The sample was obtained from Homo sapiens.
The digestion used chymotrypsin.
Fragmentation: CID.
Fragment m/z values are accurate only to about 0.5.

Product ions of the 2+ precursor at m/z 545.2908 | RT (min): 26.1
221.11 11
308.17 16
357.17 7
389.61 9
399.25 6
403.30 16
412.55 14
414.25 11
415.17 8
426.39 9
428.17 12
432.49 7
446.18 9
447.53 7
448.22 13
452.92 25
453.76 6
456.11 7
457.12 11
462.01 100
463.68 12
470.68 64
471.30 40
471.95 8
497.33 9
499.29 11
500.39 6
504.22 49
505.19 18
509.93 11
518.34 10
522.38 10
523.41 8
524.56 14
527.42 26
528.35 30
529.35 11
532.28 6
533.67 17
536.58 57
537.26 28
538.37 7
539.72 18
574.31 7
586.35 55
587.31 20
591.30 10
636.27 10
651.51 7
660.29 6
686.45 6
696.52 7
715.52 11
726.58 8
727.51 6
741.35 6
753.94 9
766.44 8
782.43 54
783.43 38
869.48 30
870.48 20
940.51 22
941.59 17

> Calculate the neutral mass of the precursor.
Taking the proton mass 1.00728 off the m/z and then multiplying by 2 gives 1088.567 Da.

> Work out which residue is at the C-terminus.
It is methionine (M).

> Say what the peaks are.
221.11 y2 +AM
308.17 y3 +S
504.22 y5 +PV
591.30 y6 +S
499.29 b4
586.35 b5 +S
782.43 b7 +PV
869.48 b8 +S
940.51 b9 +A
470.68 b9^2
536.58 precursor-H2O^2
505.19 y5+i
587.31 b5+i
870.48 b8+i
941.59 b9+i

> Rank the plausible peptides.
1) LRQTSPVSAM	99%

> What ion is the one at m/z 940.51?
The peak at m/z 940.51 is the ion b9, which here means the first 9 residues (LRQTSPVSA), charge 1+.

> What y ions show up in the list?
y2, y3, y5 and y6.

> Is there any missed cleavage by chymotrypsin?
1, on the C-terminal side of L1.